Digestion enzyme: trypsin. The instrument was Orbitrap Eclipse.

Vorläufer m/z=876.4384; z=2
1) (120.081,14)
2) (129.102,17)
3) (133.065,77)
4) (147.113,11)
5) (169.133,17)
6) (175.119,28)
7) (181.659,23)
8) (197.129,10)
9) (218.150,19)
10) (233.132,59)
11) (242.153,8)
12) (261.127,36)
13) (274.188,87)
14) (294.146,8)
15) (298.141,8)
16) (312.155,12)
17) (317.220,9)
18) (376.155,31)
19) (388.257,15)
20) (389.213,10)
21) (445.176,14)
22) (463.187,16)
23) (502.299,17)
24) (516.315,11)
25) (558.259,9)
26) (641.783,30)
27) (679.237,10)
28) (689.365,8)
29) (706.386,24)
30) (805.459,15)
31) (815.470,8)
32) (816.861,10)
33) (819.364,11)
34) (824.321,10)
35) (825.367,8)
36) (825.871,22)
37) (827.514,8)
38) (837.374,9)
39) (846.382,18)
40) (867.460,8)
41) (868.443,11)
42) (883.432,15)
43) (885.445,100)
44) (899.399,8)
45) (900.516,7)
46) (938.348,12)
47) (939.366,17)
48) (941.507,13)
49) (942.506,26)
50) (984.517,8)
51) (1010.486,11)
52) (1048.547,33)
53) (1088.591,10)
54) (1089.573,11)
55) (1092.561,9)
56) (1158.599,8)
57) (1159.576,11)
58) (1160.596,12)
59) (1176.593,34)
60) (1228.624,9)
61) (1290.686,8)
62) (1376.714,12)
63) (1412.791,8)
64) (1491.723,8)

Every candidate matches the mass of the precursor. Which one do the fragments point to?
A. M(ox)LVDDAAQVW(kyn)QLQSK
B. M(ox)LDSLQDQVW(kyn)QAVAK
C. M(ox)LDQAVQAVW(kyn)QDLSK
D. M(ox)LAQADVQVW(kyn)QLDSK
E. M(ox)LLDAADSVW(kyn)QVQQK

Answer: B (M(ox)LDSLQDQVW(kyn)QAVAK).

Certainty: 0.90
What each peak is: 129.102 = y1-H2O, 147.113 = y1, 197.129 = b2-CH4SO, 218.150 = y2, 233.132 = a2, 261.127 = b2, 312.155 = b3-CH4SO, 317.220 = y3, 376.155 = b3, 388.257 = y4, 445.176 = b4-H2O, 463.187 = b4, 516.315 = y5, 558.259 = b5-H2O, 689.365 = y6-NH3, 706.386 = y6, 805.459 = y7, 819.364 = b7, 1048.547 = y9, 1158.599 = y10-H2O, 1159.576 = y10-NH3, 1176.593 = y10, 1376.714 = y12